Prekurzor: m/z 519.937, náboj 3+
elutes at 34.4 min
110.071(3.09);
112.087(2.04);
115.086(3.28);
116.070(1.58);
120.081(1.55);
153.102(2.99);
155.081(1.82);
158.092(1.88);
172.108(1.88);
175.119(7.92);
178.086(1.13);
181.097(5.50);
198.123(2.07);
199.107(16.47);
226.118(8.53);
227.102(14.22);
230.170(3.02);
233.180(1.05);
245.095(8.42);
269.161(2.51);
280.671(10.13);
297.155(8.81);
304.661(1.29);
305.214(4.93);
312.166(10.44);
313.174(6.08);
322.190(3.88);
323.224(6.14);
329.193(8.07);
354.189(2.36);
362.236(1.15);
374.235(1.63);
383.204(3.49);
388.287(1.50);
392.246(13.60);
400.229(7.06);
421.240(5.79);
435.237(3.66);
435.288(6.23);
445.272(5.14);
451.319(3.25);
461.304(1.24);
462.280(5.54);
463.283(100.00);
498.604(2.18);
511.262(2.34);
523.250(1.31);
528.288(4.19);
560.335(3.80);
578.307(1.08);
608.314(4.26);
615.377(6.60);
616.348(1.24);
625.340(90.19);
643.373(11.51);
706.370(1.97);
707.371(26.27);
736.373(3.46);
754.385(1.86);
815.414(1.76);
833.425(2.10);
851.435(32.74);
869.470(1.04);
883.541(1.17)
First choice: [TMTpro]-SAPM[Oxidation]PEPQAPGR [firm, 98%]
Chemical formula: C60[13C]7H109N17[15N]2O21S
Matched intensity: 83%
Specificity: one end was not made by the enzyme
Stretches of unproven order: P10-G11
Ion assignments: 112.087 immonium R-NH3, 155.081 int. PG, 158.092 y1-NH3, 175.119 y1, 198.123 int. PQ-CO, 199.107 int. PE-CO, 226.118 int. PQ, 227.102 int. PE, 245.095 int. PM[Oxidation], 297.155 int. PQA, 304.661 y6-NH3 2+, 305.214 cleaved tag, 312.166 y3-NH3, 313.174 y6 2+, 329.193 y3, 383.204 y4-NH3, 392.246 b1, 400.229 y4, 435.288 a2, 445.272 b2-H2O, 463.283 b2, 498.604 precursor-CH4SO 3+, 511.262 y5-NH3, 523.250 int. PEPQA, 528.288 y5, 560.335 b3, 608.314 y6-NH3, 625.340 y6, 643.373 b4-CH4SO, 707.371 b4, 736.373 y7-H2O, 754.385 y7, 833.425 y8-H2O, 851.435 y8, 869.470 b6-CH4SO

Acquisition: Sampled organism(s): Homo sapiens. The proteins underwent trypsin digestion. Instrument: Orbitrap Exploris 480; fragmentation: HCD.